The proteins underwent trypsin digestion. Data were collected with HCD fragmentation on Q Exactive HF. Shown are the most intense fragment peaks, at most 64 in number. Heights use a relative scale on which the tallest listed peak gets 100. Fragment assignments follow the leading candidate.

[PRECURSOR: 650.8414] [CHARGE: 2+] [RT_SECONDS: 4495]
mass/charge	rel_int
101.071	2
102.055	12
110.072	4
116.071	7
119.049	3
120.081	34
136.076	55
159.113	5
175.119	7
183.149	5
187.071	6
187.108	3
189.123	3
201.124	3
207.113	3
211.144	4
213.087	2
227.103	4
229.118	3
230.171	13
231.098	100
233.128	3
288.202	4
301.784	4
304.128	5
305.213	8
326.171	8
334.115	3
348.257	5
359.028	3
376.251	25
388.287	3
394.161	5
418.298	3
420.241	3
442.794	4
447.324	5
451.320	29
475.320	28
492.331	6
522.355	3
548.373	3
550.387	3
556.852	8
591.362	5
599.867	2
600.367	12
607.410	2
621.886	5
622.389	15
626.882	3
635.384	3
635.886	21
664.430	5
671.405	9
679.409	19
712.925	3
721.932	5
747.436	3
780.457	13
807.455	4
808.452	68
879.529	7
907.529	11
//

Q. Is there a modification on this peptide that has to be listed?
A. Yes, it is modified: a TMTpro tag on the N-terminus.

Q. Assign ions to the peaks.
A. 102.055: E immonium; 120.081: F immonium; 136.076: Y immonium; 187.071: internal-GE; 201.124: internal-EV-CO; 213.087: y2-H2O; 229.118: internal-EV; 231.098: y2; 305.213: cleaved tag; 348.257: a1; 376.251: b1; 394.161: y3; 447.324: a2; 475.320: b2; 622.389: b3; 679.409: b4; 780.457: a5; 808.452: b5; 879.529: a6; 907.529: b6

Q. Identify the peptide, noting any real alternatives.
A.
- (+304.21)-AVFGEVYPD, 0.99

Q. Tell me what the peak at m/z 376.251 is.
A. The ion observed at m/z 376.251 is b1. It represents the first residue (A), charge 1+.

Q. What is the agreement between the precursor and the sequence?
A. The m/z should be 650.8409 in theory, so the error is +0.8 ppm.